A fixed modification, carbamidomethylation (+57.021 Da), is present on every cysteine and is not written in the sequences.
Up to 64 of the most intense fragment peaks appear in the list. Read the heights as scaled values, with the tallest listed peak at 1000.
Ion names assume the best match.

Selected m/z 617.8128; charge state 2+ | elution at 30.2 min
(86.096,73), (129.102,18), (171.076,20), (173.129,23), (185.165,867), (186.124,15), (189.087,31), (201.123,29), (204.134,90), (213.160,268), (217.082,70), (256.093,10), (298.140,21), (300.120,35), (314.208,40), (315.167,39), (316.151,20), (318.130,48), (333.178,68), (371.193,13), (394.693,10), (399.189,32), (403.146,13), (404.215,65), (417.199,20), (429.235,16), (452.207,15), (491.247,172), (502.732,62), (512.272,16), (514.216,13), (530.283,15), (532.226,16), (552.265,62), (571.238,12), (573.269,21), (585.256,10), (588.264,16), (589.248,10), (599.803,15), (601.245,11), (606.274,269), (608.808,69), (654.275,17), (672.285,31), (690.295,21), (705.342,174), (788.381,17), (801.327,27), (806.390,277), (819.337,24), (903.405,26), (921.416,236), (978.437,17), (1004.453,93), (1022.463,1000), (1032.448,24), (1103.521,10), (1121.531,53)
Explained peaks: 204.134 = y2 +GK; 333.178 = y3 +E; 404.215 = y4 +A; 491.247 = y5 +S; 606.274 = y6 +D; 705.342 = y7 +V; 806.390 = y8 +T; 921.416 = y9 +D; 1022.463 = y10 +T; 1121.531 = y11 +V; 213.160 = b2 +LV; 314.208 = b3 +T; 429.235 = b4 +D; 530.283 = b5 +T; 129.102 = y1-H2O; 186.124 = y2-H2O; 315.167 = y3-H2O; 316.151 = y3-NH3; 588.264 = y6-H2O; 589.248 = y6-NH3; 788.381 = y8-H2O; 394.693 = y8-H2O²⁺; 903.405 = y9-H2O; 452.207 = y9-H2O²⁺; 1004.453 = y10-H2O; 502.732 = y10-H2O²⁺; 1103.521 = y11-H2O; 552.265 = y11-H2O²⁺; 512.272 = b5-H2O; 185.165 = a2; 608.808 = prec-H2O²⁺; 173.129 = internal-VT-CO; 189.087 = internal-TD-CO; 201.123 = internal-VT; 217.082 = internal-TD; 300.120 = internal-TDT-H2O; 318.130 = internal-TDT; 403.146 = internal-DSAE; 417.199 = internal-VTDT; 86.096 = Imm-L/I
Sequences that fit:
1. LVTDTVDSAEGK (high)
Molecular formula: C51H87N13O22 | Theoretical neutral mass: 1233.6089 Da | Error: +1.8 ppm | Bonds covered: 10 of 11 | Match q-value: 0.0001 | Source protein: Uncharacterized protein (KIW84_061605, A0A9D4W4R7) | Location: 144-155 | Species: Pisum sativum | Order taken from the database: G11-K12

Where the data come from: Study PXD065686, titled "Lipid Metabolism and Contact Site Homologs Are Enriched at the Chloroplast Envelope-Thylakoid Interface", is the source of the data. The material is from Lathyrus oleraceus. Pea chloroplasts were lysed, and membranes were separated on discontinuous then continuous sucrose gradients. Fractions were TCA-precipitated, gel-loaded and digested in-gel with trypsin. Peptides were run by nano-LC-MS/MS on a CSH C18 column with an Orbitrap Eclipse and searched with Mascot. Conditions of this sample: material: chloroplast membrane fraction; extract: sucrose gradient membrane fraction, in-gel tryptic digest. Proteins were subjected to digestion with trypsin. Instrument | Orbitrap Eclipse.